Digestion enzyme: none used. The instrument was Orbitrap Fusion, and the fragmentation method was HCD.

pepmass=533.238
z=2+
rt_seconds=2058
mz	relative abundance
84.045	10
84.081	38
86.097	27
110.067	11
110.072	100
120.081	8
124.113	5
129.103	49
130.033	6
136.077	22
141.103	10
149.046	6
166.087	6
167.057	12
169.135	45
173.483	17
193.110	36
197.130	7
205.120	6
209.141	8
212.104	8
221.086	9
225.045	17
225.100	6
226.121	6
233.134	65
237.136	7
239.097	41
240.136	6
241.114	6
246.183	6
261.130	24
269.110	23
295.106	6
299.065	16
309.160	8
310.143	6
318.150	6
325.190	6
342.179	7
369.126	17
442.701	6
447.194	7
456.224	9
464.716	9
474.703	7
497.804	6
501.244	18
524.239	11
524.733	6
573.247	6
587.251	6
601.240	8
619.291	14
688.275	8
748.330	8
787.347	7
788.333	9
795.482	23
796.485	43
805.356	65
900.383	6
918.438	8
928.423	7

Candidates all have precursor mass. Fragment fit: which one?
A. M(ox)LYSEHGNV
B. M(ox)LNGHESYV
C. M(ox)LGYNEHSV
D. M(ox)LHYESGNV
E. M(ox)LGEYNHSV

Choice E (M(ox)LGEYNHSV). For the b and y ions, the match counts are 4 for A, 4 for B, 8 for C, 4 for D and 12 for E.

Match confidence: 99%
Fragment matches:
mz,ion
110.072,imm H
233.134,a2
805.356,y7
86.097,imm L/I
261.130,b2
136.077,imm Y
501.244,parent-CH4SO^2
619.291,y5
524.239,parent-H2O^2
84.045,imm E-H2O
788.333,y7-NH3
456.224,y4
748.330,y6
918.438,y8
447.194,b4
474.703,b8^2
197.130,b2-CH4SO
787.347,y7-H2O
342.179,y3
524.733,parent-NH3^2
310.143,y5^2
225.100,internal HS
318.150,b3
205.120,y2